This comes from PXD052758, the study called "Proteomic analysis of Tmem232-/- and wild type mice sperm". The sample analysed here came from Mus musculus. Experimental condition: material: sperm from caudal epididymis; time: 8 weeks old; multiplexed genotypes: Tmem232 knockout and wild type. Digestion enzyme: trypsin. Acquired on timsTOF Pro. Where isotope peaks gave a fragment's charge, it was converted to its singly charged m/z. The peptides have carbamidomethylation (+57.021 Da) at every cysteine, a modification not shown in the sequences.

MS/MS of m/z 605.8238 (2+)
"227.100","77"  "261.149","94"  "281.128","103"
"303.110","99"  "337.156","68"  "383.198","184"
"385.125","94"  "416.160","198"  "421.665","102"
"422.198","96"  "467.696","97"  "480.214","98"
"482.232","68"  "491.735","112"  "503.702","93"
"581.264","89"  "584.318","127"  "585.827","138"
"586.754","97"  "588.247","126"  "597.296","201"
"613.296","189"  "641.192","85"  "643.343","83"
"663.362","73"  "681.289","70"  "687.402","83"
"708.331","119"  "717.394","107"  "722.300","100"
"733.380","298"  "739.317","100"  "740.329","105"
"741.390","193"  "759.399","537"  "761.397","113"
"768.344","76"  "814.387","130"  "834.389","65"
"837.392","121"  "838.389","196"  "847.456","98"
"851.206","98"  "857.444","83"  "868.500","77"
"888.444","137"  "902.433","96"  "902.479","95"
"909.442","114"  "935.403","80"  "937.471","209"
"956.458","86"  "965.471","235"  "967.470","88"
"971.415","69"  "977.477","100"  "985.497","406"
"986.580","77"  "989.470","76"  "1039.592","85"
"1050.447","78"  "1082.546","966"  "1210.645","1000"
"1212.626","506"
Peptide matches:
1) KPPEPGMEVVK	99%
Calculated monoisotopic mass: 1209.6427 Da; Species: Mus musculus
Matched peaks: {"y7": 759.399, "y8": 888.444, "y9": 985.497, "y10": 1082.546, "b9": 965.471, "y7-18": 741.390, "a9": 937.471, "parent": 1210.645, "internal PGMEVV": 613.296}